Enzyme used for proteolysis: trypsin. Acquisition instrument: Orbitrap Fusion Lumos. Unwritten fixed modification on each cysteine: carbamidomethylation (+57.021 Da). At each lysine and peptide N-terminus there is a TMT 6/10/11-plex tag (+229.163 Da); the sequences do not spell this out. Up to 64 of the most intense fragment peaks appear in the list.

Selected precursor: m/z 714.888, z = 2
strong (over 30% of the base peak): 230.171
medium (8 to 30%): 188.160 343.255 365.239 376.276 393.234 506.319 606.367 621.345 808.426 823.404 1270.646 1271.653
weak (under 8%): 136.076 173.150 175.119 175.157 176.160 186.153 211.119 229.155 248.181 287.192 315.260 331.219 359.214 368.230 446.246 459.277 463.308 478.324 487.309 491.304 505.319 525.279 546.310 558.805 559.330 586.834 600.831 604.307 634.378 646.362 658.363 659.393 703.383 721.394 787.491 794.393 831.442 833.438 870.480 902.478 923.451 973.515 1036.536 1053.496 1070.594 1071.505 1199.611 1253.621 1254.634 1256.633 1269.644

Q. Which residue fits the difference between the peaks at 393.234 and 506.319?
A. gap=113.085; residue=leucine or isoleucine (L/I); residue mass=113.084

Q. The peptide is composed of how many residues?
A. The peptide is 8 residues long.

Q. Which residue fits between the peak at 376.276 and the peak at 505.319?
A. The distance between the peaks is 129.043, which fits the residue mass of glutamate (E), 129.043.

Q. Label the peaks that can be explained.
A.
230.171 → tag ion
376.276 → y1
393.234 → b1
621.345 → b3
606.367 → y3
808.426 → y5
823.404 → b5
506.319 → b2
365.239 → a1
923.451 → y6
136.076 → imm. Y
1036.536 → y7
478.324 → a2
505.319 → y2
1053.496 → b7
703.383 → y4-H2O
721.394 → y4
487.309 → y2-H2O

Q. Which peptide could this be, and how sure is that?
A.
1. YLDSDTEK - 99%

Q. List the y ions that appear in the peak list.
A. y1, y2, y3, y4, y5, y6 and y7.

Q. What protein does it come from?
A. Eukaryotic translation initiation factor 4 gamma 3 (Eif4g3, Q80XI3), residues 1493 to 1500.

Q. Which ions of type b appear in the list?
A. b1, b2, b3, b5 and b7.

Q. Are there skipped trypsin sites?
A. None present.